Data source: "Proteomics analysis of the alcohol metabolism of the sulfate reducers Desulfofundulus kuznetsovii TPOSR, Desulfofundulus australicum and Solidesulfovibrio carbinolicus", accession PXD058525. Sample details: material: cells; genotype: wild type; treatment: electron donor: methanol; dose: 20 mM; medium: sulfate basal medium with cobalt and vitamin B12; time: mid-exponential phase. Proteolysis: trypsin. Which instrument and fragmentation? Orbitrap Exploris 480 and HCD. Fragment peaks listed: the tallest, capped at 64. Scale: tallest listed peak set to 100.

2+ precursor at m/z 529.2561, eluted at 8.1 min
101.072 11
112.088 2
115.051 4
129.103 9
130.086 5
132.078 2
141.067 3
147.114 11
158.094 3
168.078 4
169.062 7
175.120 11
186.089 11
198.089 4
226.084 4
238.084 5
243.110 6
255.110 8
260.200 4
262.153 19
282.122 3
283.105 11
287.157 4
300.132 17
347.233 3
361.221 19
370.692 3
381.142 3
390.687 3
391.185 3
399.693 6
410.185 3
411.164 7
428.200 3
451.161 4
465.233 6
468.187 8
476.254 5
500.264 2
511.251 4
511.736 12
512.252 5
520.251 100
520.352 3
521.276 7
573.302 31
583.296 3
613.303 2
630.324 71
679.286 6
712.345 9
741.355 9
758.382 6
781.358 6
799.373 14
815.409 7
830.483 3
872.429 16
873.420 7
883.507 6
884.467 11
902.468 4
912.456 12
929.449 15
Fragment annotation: y1+ +R = 175.12, y2+ +S = 262.15, y3+ +V = 361.22, y4+ +D = 476.25, y5+ +P = 573.30, y5++ = 287.16, y6+ +G = 630.32, y7+ +Q = 758.38, y8+ +G = 815.41, y9+ +G = 872.43, y10+ +G = 929.45, y10++ = 465.23, b2+ +QG = 186.09, b3+ +G = 243.11, b4+ +G = 300.13, y6-NH3+ = 613.30, y7-NH3+ = 741.36, y7-H2O++ = 370.69, y8-NH3++ = 399.69, y9-NH3++ = 428.20, b2-H2O+ = 168.08, b2-NH3+ = 169.06, b3-NH3+ = 226.08, b4-H2O+ = 282.12, b4-NH3+ = 283.11, b5-H2O+ = 410.19, b5-NH3+ = 411.16, b6-NH3+ = 468.19, b8-H2O+ = 679.29, a1+ = 101.07, a2+ = 158.09, precursor-H2O++ = 520.25, GG internal = 115.05, Imm-R-NH3 = 112.09
Proposed peptides: {"QGGGQGPDVSR": "near certain"}
Chemical formula: C41H68N16O17
Calculated mass: 1056.4948 Da
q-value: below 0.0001
Protein: ATP-dependent protease ATPase subunit HslU (hslU, A0A4P6HGV7)
Location: 278-288
Neutral mass: 1056.498 Da